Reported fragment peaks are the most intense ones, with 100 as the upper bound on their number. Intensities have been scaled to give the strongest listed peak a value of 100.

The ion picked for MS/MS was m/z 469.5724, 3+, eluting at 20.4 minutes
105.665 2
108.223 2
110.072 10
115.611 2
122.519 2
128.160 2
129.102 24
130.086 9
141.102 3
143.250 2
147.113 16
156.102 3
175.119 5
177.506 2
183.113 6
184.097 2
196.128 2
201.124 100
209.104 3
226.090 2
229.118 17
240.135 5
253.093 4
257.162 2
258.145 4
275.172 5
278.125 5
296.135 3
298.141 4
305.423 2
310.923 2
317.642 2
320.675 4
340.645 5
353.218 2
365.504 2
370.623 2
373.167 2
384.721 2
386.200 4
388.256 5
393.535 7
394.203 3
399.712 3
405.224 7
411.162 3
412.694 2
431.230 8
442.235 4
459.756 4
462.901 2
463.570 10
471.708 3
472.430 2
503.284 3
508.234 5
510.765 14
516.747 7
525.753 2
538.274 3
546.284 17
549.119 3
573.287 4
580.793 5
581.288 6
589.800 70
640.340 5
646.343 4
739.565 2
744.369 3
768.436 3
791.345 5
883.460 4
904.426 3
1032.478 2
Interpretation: DLSAHDKHDIQK
Estimated confidence: 0.99
Lower-ranked matches: none found
Mods: none; Calculated monoisotopic mass: 1405.6950 Da; Error: +0.3 ppm; Matched intensity: 75%; Source protein: Dynactin subunit 1 (DCTN1-p150, P13496); Residues: 402-413; Organism: Drosophila melanogaster; Neutral mass: 1405.695 Da; Stretches of unproven order: none
Annotation: imm. H at 110.07, y1-18 at 129.10, y1-17 at 130.09, y1 at 147.11, a2 at 201.12, internal AH at 209.10, b2 at 229.12, internal HD at 253.09, y2-18 at 257.16, y2-17 at 258.15, y2 at 275.17, internal SAH-18 at 278.13, internal SAH at 296.14, b3-18 at 298.14, y5^2 at 320.68, y6^2 at 384.72, y3 at 388.26, y10^3 at 393.54, internal SAHD at 411.16, y11^3 at 431.23, y7^2 at 442.24, p-18^3 at 463.57, y4 at 503.28, y8^2 at 510.77, y9^2 at 546.28, y10-18^2 at 580.79, y10-17^2 at 581.29, y10^2 at 589.80, y5 at 640.34, y11^2 at 646.34, y6 at 768.44, y7 at 883.46, b8 at 904.43

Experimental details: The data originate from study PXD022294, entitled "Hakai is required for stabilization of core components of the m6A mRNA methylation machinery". Material from Drosophila melanogaster was analysed. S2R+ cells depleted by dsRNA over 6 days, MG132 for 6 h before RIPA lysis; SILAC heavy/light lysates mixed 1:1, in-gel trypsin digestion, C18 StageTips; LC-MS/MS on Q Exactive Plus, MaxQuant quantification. Sample conditions: strain: S2R+; material: cells; genotype: control knockdown (lacZ dsRNA). Cleaved with trypsin. Measured on Q Exactive Plus (HCD).